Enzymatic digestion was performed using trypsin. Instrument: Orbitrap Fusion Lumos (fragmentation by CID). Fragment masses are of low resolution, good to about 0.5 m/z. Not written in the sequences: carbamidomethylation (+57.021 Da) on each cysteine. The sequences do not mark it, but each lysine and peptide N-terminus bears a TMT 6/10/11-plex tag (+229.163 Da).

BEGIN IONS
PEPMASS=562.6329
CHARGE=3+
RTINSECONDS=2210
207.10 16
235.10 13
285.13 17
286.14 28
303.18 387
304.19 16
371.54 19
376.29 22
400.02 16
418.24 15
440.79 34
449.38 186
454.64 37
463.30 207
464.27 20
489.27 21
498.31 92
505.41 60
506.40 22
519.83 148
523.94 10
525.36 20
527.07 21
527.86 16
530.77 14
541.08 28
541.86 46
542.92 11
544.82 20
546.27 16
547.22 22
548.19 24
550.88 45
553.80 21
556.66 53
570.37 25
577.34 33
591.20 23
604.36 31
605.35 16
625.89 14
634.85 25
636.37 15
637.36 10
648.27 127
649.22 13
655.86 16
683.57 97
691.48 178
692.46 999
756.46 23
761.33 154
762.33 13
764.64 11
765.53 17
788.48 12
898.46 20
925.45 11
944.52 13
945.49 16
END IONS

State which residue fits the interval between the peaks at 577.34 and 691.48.
The gap is 114.14, which matches asparagine (N), residue mass 114.04.

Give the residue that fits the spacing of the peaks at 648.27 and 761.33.
Between the peaks lies a gap of 113.06, matching leucine or isoleucine (L/I), for which the residue mass is 113.08.

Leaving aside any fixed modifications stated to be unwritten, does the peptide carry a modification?
The answer is no.

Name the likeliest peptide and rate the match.
YAINPHLTEDQR [99%]

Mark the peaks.
y2 at 303.18, y4 at 547.22, y5 at 648.27, y6 at 761.33, y7 at 898.46, y8 2+ at 498.31, b3 at 577.34, b4 at 691.48, b6 2+ at 463.30, b7 2+ at 519.83, b8 2+ at 570.37, b9 2+ at 634.85, b10 2+ at 692.46, b11 2+ at 756.46, y2-NH3 at 286.14, y7-H2O 2+ at 440.79, y8-H2O 2+ at 489.27, b10-H2O 2+ at 683.57, p-H2O 3+ at 556.66, y5 M+1 at 649.22, y6 M+1 at 762.33

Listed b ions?
b3, b4, b6, b7, b8, b9, b10 and b11.

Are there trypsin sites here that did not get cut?
The peptide contains none.

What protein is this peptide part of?
RNA-binding protein NOB1 (NOB1, Q9ULX3), residues 334 to 345.